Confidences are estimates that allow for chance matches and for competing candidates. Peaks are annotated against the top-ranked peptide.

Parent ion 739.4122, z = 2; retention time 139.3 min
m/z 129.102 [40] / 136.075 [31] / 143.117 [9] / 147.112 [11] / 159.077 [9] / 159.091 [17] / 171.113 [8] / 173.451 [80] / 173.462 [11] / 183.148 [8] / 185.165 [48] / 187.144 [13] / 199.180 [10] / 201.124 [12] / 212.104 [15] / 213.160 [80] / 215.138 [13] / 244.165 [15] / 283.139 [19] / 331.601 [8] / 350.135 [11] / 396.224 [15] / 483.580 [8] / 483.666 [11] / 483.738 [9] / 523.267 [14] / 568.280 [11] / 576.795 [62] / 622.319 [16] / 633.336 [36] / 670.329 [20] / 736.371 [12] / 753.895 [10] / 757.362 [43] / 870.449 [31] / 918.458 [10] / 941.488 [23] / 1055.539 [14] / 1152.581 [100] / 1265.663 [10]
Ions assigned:
y(5): 523.27
y(6): 670.33
y(7): 757.36
y(8): 870.45
y(9): 941.49
y(10): 1055.54
y(11): 1152.58
y(11)++: 576.80
y(12): 1265.66
y(12)++: 633.34
b(2): 213.16
y(11)-NH3++: 568.28
a(2): 185.17
internal LS: 201.12
internal PN: 212.10
internal PNA: 283.14
internal LPNA: 396.22
Match: IVLPNALSFFGGSR
Confidence: 99%
Alternatives: none
PTMs: none | Molecular formula: C69H108N18O18 | Calculated monoisotopic mass: 1476.8089 Da | Precursor mass error: +0.6 ppm | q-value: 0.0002 | Neutral mass: 1476.810 Da

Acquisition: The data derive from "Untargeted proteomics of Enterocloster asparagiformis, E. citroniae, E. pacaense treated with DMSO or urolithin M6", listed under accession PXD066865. Recorded for this sample: material: cell lysate; treatment: vehicle (DMSO); time: 4 h. Protein cleavage by trypsin. The measurements were made on Orbitrap Fusion.